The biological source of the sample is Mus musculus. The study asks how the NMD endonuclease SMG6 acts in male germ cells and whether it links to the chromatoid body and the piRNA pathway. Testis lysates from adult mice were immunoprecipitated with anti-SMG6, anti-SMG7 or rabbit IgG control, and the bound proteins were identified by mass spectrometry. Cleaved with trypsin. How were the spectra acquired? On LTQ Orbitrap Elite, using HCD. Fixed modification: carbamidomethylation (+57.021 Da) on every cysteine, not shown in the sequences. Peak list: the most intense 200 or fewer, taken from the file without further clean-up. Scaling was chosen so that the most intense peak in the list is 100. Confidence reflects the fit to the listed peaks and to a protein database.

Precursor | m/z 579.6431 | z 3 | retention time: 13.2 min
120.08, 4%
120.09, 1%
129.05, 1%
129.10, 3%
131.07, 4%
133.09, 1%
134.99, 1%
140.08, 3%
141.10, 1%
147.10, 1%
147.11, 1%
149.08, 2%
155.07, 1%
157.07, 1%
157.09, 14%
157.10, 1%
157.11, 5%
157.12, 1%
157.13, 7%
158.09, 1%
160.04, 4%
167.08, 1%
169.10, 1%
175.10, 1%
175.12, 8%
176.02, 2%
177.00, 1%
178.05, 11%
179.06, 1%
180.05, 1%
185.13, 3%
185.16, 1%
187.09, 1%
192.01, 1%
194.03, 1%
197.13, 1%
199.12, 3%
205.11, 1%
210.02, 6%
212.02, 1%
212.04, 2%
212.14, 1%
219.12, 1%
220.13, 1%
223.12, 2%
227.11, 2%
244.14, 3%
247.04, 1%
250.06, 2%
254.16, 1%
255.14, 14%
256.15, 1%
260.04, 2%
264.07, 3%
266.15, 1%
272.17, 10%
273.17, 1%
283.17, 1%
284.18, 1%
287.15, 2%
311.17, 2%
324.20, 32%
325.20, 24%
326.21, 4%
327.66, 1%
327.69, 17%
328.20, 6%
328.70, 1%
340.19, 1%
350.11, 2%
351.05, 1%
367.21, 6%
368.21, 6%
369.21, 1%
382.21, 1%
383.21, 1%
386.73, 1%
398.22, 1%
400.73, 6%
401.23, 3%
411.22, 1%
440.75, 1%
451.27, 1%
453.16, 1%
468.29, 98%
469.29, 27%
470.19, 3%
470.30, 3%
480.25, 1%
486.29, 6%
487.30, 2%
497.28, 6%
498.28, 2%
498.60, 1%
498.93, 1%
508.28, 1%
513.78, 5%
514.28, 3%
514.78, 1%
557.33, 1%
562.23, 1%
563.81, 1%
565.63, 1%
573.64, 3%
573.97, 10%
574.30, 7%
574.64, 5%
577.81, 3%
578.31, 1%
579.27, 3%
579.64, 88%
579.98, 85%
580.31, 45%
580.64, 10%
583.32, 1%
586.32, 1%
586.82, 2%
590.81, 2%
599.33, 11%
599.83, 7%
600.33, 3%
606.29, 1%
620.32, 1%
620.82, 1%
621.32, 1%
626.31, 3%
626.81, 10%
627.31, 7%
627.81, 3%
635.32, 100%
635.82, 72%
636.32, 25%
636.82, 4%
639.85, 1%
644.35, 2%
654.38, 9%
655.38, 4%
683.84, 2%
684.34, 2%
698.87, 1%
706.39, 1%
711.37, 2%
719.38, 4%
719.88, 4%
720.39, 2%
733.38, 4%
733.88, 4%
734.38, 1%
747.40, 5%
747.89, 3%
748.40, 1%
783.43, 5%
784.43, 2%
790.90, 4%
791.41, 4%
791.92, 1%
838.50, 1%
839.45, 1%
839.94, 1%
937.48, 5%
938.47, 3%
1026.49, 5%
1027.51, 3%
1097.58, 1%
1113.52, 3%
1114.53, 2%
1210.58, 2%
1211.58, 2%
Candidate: RSPGVFRPEQDPVPR, 99%
Theoretical neutral mass: 1735.9118 Da | Bonds covered: 13 of 14 | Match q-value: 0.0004 | Protein match: Nonsense-mediated mRNA decay factor SMG7 (Smg7, Q5RJH6)
What each peak is: 635.32 is b11^2; 468.29 is y4; 579.64 is precursor^3; 579.98 is precursor^3 13C; 635.82 is b11^2 13C; 580.31 is precursor^3 13C2; 469.29 is y4 13C; 636.32 is b11^2 13C2; 255.14 is y2-NH3; 626.81 is b11-NH3^2; 573.97 is precursor-NH3^3; 580.64 is precursor^3 13C3; 272.17 is y2; 175.12 is y1; 627.31 is b11-NH3^2 13C; 574.30 is precursor-NH3^3 13C; 400.73 is b7^2; 497.28 is b5; 937.48 is y8; 513.78 is b9^2; 747.40 is y13^2; 574.64 is precursor-NH3^3 13C2; 157.11 is y1-H2O; 783.43 is b7-NH3; 733.38 is b13^2; 733.88 is b13^2 13C; 790.90 is y14^2; 120.08 is immonium F; 636.82 is b11^2 13C3; 573.64 is precursor-H2O^3; 627.81 is b11-NH3^2 13C2; 626.31 is b11-H2O^2; 577.81 is b10^2; 470.19 is PEQD internal; 244.14 is b2; 401.23 is FRP internal; 514.28 is b9^2 13C; 470.30 is y4 13C2; 129.10 is GV-CO internal; 784.43 is b7-NH3 13C; 644.35 is b6; 227.11 is b2-NH3; 684.34 is b12^2 13C; 683.84 is b12^2; 711.37 is y6; 498.28 is b5 13C; 498.60 is y13^3; 734.38 is b13^2 13C2; 698.87 is y12^2; 578.31 is b10^2 13C; 583.32 is y5; 498.93 is y13^3 13C; 398.22 is b4; 254.16 is y2-H2O; 256.15 is y2-NH3 13C; 273.17 is y2 13C; 480.25 is b5-NH3; 440.75 is b8-NH3^2; 157.10 is GV internal; 514.78 is b9^2 13C2; 451.27 is y4-NH3; 197.13 is PV internal